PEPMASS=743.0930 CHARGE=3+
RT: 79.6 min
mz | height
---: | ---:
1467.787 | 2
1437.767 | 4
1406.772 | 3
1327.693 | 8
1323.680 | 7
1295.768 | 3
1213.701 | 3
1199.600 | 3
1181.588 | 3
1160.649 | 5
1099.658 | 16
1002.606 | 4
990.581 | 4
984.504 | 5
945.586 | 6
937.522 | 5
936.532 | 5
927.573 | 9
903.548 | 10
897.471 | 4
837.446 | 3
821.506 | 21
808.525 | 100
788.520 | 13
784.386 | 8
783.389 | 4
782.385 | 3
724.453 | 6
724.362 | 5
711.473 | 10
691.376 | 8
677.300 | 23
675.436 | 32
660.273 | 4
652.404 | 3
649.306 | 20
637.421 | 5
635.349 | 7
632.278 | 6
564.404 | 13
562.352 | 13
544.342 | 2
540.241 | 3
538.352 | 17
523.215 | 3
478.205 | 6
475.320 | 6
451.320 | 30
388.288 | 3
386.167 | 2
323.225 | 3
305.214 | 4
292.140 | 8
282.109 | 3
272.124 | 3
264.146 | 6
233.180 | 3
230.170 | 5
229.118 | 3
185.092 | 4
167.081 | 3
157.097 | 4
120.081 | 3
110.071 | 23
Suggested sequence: [TMTpro]-GSLLIDSSTIDPSVSK[TMTpro]
P(correct): 99%
Alternatives: none found
Modified residues: a TMTpro tag on the N-terminus and a TMTpro tag on K16; Monoisotopic mass: 2226.2604 Da; Precursor error: -1.5 ppm; Intensity explained: 31%; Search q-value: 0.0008; Neutral mass: 2226.257 Da; Order not fixed by the main ion series: G1-L3, S8-I10
Peak assignments: [(451.320, "y1"), (538.352, "y2"), (637.421, "y3"), (724.453, "y4"), (821.506, "y5"), (936.532, "y6"), (562.352, "b3"), (675.436, "b4"), (788.520, "b5"), (903.548, "b6"), (990.581, "b7"), (1406.772, "b11"), (544.342, "b3-H2O"), (1160.649, "b9-H2O"), (305.214, "whole tag")]

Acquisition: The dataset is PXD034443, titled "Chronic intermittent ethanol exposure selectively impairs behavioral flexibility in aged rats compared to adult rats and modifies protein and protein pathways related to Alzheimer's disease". Organism of origin: Rattus norvegicus. Recorded for this sample: material: hippocampus; time: aged (70 weeks old at start); tmt mix: ethanol gavage and water gavage rats; fraction: 6. Digested with trypsin. Source instrument: Q Exactive HF.